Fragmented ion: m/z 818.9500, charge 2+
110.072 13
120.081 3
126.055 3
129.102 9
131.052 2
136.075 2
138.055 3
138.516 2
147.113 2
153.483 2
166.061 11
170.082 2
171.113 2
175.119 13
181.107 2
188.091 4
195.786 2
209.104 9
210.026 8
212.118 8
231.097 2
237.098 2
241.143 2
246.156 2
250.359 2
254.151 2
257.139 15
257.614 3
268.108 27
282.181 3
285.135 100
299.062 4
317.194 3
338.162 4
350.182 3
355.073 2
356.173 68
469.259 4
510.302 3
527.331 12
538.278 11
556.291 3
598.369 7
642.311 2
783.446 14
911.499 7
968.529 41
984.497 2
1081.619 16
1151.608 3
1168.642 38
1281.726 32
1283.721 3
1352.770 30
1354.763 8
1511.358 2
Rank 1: FHALSLGQGQAPIAAR
ID confidence: near certain, 99%
Modifications: none
Precursor error: +0.6 ppm
Source protein: Dynein axonemal heavy chain 2 (DNAH2, Q9P225)
Position in protein: 3864-3879
Taxon: Homo sapiens
Order not shown by the fragments: F1-H2, G9-Q10, P12-I13
Peak labels: 110.07 immonium H | 120.08 immonium F | 171.11 internal LG | 175.12 y1 | 181.11 internal HA-CO | 209.10 internal HA | 246.16 y2 | 257.14 a2 | 282.18 internal API | 285.14 b2 | 317.19 y3 | 338.16 b3-H2O | 356.17 b3 | 469.26 b4 | 510.30 y5-NH3 | 527.33 y5 | 538.28 b5-H2O | 556.29 b5 | 598.37 y6 | 783.45 y8 | 911.50 y9 | 968.53 y10 | 1081.62 y11 | 1151.61 y12-NH3 | 1168.64 y12 | 1281.73 y13 | 1352.77 y14

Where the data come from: In terms of species, the sample is from Homo sapiens. Part of the Human Proteome Project chromosome-centric effort to find missing proteins in ejaculated human spermatozoa. Sperm proteins were fractionated and analysed by shotgun LC-MS/MS, with candidate missing proteins validated by targeted LC-SRM and antibody-based methods. Sample details: material: ejaculated spermatozoa. Protein digestion was performed with trypsin. The method of fragmentation was HCD.